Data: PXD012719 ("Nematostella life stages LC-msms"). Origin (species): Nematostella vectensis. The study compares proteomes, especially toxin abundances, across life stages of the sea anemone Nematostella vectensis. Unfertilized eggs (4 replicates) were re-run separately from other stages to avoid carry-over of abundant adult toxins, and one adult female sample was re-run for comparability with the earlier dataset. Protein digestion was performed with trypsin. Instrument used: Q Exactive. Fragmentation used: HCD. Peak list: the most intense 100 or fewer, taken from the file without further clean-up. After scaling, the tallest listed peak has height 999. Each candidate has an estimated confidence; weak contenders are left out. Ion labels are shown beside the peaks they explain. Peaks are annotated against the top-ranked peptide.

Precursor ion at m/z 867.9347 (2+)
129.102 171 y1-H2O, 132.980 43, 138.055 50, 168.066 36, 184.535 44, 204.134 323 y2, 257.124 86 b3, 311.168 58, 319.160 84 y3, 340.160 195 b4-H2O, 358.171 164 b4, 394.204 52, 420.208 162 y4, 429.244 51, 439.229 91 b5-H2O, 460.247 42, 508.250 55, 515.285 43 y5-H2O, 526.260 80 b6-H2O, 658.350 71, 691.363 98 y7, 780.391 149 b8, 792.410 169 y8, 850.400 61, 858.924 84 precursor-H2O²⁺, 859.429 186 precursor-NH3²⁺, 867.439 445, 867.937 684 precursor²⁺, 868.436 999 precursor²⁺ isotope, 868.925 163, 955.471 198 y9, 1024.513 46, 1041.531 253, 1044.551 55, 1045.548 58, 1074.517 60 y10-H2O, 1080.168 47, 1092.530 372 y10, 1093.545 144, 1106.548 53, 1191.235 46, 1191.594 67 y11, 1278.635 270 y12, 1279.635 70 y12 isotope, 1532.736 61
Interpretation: AGQTVSVHYTGTLTDGK (confidence 0.99)
Formula: C74H119N21O27
Theoretical neutral mass: 1733.8584 Da
Mass error: -2.1 ppm
Intensity explained: 71%
Bonds covered: 11 of 16
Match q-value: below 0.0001
Measured neutral mass: 1733.855 Da